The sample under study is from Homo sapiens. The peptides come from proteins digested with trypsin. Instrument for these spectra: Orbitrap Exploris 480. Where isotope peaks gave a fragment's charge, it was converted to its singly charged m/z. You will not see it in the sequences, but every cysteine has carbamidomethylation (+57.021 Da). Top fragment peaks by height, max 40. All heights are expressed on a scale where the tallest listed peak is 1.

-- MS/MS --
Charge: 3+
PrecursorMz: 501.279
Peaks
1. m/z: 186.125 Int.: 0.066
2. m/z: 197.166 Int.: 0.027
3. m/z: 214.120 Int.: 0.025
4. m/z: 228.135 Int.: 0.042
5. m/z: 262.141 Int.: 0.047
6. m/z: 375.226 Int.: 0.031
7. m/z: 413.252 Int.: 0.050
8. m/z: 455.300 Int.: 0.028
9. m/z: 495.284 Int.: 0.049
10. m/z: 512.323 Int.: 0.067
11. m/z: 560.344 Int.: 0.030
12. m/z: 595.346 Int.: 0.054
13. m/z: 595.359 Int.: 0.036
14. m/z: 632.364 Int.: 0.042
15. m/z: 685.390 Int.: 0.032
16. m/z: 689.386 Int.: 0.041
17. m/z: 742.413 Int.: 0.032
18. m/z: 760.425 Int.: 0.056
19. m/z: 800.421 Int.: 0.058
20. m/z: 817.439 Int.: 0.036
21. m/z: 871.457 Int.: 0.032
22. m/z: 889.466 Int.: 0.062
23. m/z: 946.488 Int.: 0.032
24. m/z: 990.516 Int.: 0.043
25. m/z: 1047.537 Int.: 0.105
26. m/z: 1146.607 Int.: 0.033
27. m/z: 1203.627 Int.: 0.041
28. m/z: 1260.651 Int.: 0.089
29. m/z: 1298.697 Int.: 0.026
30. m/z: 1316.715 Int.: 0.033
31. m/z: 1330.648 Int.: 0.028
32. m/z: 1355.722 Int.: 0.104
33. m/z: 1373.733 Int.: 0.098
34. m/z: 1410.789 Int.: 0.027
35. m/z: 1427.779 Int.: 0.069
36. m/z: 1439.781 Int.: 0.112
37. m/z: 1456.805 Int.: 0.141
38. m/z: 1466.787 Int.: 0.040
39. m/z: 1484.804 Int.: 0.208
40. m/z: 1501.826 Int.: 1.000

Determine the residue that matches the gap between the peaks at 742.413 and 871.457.
The spacing of 129.044 matches glutamate (E), whose residue mass is 129.043.

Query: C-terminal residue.
K = lysine.

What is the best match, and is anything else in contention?
- KLNDSIAEELNKK (almost certain)

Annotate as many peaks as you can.
ion	m/z
y6	760.425
y10	1146.607
y11	1260.651
y12	1373.733
b7	742.413
b8	871.457
b12	1355.722
precursor	1501.826